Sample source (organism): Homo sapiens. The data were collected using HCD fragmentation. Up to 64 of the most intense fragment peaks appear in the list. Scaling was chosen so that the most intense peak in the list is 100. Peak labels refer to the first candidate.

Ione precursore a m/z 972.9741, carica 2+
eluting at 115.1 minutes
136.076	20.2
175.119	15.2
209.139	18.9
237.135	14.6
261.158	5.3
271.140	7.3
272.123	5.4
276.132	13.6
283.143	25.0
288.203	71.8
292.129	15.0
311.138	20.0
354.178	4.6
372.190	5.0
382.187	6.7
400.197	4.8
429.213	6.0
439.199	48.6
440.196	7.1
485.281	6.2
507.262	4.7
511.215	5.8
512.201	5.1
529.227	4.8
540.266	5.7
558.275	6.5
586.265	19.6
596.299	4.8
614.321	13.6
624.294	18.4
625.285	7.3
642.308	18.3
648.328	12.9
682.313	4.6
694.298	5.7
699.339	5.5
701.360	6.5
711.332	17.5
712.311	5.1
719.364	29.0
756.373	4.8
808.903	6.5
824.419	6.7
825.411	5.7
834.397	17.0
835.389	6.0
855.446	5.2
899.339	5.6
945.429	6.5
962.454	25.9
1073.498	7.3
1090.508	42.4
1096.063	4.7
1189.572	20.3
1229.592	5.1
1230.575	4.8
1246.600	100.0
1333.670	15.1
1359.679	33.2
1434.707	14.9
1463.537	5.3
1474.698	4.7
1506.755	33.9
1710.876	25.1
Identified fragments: 1246.60 is y12, 288.20 is y2, 439.20 is b3, 1090.51 is y10, 1506.76 is y14, 1359.68 is y13, 719.36 is y7, 962.45 is y9, 283.14 is a2, 1189.57 is y11, 136.08 is imm Y, 311.14 is b2, 586.27 is b4, 834.40 is y8, 175.12 is y1, 292.13 is YQ internal, 276.13 is QF internal, 648.33 is y6, 1073.50 is y10-NH3, 808.90 is y15-H2O^2, 945.43 is y9-NH3, 701.36 is y7-H2O, 699.34 is b5, 261.16 is FL internal, 855.45 is b7, 1229.59 is y12-NH3, 756.37 is b6, 682.31 is b5-NH3
Possible peptides:
  FYQFLGVQQDASSADIR	99%
Modified residues: none
Molecular formula: C87H129N23O28
Calculated mass: 1943.9377 Da
Mass error: -2.1 ppm
Matched intensity: 67%
Bonds covered: 12 of 16
Source protein: DnaJ homolog subfamily C member 1 (DNAJC1, Q96KC8)
Species: Homo sapiens
Residues the ladder does not order: F1-Y2, S12-D15